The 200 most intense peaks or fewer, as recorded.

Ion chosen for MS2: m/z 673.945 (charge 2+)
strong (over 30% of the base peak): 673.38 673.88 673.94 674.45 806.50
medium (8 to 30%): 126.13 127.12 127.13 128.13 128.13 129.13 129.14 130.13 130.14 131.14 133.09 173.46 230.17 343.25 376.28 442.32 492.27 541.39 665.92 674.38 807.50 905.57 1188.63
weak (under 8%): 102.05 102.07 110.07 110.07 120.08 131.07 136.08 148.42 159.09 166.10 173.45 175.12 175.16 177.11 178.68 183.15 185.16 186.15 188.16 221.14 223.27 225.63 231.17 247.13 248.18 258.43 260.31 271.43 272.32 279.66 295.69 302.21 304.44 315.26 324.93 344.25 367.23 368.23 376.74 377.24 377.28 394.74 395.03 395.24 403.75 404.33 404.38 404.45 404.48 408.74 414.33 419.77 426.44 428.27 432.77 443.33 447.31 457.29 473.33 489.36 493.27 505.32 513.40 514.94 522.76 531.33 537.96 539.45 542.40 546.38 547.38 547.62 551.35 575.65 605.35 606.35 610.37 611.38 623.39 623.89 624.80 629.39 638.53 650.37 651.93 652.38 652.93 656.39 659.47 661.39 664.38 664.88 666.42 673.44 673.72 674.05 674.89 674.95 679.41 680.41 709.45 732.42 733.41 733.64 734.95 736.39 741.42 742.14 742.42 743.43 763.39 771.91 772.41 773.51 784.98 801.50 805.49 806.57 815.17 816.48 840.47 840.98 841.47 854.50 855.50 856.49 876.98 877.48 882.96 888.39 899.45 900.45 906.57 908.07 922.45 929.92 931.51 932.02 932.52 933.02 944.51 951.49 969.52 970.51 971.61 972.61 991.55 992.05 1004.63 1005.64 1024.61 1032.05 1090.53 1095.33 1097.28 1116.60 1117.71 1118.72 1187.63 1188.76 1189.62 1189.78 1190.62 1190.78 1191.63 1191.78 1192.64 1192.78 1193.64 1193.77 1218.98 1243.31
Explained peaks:
126.13,reporter
127.12,reporter
127.13,reporter
128.13,reporter
128.13,reporter
129.13,reporter
129.14,reporter
130.13,reporter
130.14,reporter
131.14,reporter
136.08,immonium Y
230.17,intact tag
231.17,intact tag isotope
315.26,a1
343.25,b1
344.25,b1 isotope
376.28,y1
377.28,y1 isotope
403.75,y5 2+
414.33,a2
442.32,b2
443.33,b2 isotope
489.36,y2
513.40,a3
541.39,b3
542.40,b3 isotope
546.38,y3
547.38,y3 isotope
673.94,precursor 2+
674.45,precursor 2+ isotope
674.95,precursor 2+ 2nd isotope
709.45,y4
773.51,a5
801.50,b5
806.50,y5
807.50,y5 isotope
905.57,y6
906.57,y6 isotope
971.61,b7
972.61,b7 isotope
1004.63,y7
1005.64,y7 isotope
Candidates:
1) [TMT6plex]-LVVPYGLK[TMT6plex] (prob. 99%)
Mods: a TMT 6/10/11-plex tag on the N-terminus and a TMT 6/10/11-plex tag on K8
Monoisotopic mass: 1345.8739 Da
Cleavages seen: 7 of 7
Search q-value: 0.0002
From protein: Calcium-binding tyrosine phosphorylation-regulated protein (CABYR, O75952)
Precursor neutral mass: 1345.875 Da
Residues whose order the peaks leave open: none

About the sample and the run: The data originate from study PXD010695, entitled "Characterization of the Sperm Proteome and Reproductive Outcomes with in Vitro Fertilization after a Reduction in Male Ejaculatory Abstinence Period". The sample was obtained from Homo sapiens. Enzyme: trypsin. Spectra were acquired by HCD fragmentation; the instrument was Orbitrap Fusion.